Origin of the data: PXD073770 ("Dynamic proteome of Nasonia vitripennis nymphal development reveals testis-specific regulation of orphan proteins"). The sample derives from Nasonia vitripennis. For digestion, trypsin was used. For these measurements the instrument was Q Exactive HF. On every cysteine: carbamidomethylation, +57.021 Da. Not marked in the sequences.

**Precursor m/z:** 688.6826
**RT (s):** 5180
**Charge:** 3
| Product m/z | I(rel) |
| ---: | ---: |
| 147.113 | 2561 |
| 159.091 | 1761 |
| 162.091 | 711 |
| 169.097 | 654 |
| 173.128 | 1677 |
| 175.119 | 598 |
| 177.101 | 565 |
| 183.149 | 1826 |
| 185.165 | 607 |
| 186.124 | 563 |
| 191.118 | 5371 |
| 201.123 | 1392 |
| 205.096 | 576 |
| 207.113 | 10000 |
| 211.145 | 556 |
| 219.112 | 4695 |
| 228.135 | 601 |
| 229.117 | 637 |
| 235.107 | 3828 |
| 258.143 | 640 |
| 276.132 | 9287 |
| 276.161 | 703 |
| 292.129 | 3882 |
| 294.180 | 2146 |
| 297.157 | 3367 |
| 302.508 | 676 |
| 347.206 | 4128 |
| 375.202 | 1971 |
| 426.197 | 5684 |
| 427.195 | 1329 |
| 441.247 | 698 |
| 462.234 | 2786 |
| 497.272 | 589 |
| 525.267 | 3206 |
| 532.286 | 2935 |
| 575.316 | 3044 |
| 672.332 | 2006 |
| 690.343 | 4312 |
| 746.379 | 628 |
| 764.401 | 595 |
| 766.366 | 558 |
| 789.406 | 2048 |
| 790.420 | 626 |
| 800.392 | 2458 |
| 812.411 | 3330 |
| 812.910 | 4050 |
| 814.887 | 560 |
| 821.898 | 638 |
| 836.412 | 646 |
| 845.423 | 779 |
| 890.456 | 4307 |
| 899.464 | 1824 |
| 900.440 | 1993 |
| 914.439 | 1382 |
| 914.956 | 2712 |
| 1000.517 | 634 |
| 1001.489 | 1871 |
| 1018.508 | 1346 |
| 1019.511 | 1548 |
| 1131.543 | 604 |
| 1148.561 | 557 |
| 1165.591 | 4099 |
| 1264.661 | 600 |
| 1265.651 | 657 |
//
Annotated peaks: 276.132 -> b3; 426.197 -> int PAQE; 191.118 -> a2; 219.112 -> b2; 690.343 -> y5; 890.456 -> y7; 347.206 -> a4; 1165.591 -> y9; 297.157 -> int PAQ; 525.267 -> int PAQEV; 575.316 -> y4; 462.234 -> y3; 914.956 -> y16-NH3++; 147.113 -> y1; 800.392 -> b8; 789.406 -> y6; 672.332 -> y5-H2O; 375.202 -> b4; 1001.489 -> y8-NH3; 899.464 -> b9; 159.091 -> immonium W; 173.128 -> int TV-CO; 1019.511 -> y8 iso1; 201.123 -> int TV; 1018.508 -> y8; 845.423 -> y14++; 169.097 -> int PA; 836.412 -> y14-H2O++; 258.143 -> y2-H2O; 229.117 -> int EV; 1000.517 -> y8-H2O; 1264.661 -> y10; 205.096 -> int FG; 177.101 -> int FG-CO; 1148.561 -> y9-NH3
Putative peptide: AFGVPAQEVFQTVDLWEK (90%)
Modifications: none | Chemical formula: C97H142N22O28 | Theoretical neutral mass: 2063.0364 Da | Precursor mass error: -5.0 ppm | Share of listed intensity explained: 64% | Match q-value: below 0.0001 | Protein match: Transgelin (100123559, A0A7M7G979) | Neutral mass: 2063.026 Da | Residues the ladder does not order: A1-F2, P5-E8, W16-E17